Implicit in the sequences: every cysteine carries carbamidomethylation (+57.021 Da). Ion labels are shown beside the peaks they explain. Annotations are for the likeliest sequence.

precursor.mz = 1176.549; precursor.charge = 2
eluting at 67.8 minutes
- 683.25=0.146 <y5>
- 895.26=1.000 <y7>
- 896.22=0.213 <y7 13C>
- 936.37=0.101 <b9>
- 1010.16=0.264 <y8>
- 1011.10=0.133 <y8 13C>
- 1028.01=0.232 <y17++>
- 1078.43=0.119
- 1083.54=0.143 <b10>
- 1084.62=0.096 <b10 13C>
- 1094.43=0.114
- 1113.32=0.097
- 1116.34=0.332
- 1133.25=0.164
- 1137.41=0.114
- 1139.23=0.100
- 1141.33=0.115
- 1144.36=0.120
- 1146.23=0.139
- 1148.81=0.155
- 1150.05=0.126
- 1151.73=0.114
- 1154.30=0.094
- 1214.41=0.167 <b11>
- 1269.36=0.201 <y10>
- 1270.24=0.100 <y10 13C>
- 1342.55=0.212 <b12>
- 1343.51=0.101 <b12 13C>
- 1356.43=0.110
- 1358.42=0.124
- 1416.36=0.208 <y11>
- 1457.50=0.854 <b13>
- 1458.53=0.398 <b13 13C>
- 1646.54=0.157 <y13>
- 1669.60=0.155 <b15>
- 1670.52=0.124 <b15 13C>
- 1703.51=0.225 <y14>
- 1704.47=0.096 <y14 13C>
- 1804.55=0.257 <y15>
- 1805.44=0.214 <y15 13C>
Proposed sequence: ILAHLTGTEFMQDPDEEFMK
Estimated probability: 0.99
Lower-ranked matches: none in contention
Modified residues: none
Elemental formula: C104H158N24O34S2
Theoretical neutral mass: 2351.0814 Da
Matched intensity: 73%
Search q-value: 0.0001
Measured neutral mass: 2351.083 Da

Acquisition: Digestion: trypsin. Note that fragmentation was by CID. Low-resolution MS/MS; allow 0.5 m/z on fragment masses.